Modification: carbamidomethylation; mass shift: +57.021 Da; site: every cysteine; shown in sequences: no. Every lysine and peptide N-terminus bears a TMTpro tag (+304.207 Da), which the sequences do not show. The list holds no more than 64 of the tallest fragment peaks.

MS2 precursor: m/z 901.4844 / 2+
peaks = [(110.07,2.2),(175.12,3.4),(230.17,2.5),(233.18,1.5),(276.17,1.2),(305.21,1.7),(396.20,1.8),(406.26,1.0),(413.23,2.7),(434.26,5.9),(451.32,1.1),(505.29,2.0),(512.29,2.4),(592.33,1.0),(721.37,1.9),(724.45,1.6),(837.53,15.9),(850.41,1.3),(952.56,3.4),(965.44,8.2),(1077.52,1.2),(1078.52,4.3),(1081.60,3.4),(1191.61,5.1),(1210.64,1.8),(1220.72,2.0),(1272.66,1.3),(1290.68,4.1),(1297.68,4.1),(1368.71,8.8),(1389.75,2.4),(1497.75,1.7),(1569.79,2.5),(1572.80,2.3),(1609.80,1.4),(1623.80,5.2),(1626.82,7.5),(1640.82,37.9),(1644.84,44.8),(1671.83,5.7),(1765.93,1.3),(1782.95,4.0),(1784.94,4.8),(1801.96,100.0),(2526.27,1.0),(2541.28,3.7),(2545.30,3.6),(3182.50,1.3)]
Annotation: immonium H = 110.07 | y1 = 175.12 | y2 = 276.17 | whole tag = 305.21 | y3-NH3 = 396.20 | a1 = 406.26 | y3 = 413.23 | b1 = 434.26 | b2 = 505.29 | y4 = 512.29 | b3 = 592.33 | b4 = 721.37 | y6 = 724.45 | y7 = 837.53 | b5 = 850.41 | y8 = 952.56 | b6 = 965.44 | b7 = 1078.52 | y9 = 1081.60 | b8 = 1191.61 | y10 = 1210.64 | b9-H2O = 1272.66 | b9 = 1290.68 | y11 = 1297.68 | y12 = 1368.71 | b10 = 1389.75 | p = 1801.96
Sequence: EASEEDLLVVHTR
How sure: 0.99
Formula: C71[13C]7H129N19[15N]2O27
Bonds covered: 12 of 12
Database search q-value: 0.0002
Protein match: Histone deacetylase 11 (Hdac11, A0ABK0KYX2)
Location: 154-166
Protein's organism: Rattus norvegicus
Observed mass: 1800.954 Da
Residues the ladder does not order: none

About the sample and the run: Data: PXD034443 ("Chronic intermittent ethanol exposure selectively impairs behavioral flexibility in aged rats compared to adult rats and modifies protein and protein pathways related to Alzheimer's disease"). Organism of origin: Rattus norvegicus. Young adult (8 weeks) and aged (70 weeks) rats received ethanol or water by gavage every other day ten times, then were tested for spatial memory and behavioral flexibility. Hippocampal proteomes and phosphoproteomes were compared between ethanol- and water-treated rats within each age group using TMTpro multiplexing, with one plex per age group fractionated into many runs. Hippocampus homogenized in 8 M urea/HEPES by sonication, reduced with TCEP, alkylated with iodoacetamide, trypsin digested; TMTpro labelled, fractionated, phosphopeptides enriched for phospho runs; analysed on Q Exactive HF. Sample details: material: hippocampus; time: aged (70 weeks old at start); tmt mix: ethanol gavage and water gavage rats; fraction: 9. Protein cleavage by trypsin. Data acquired on Q Exactive HF.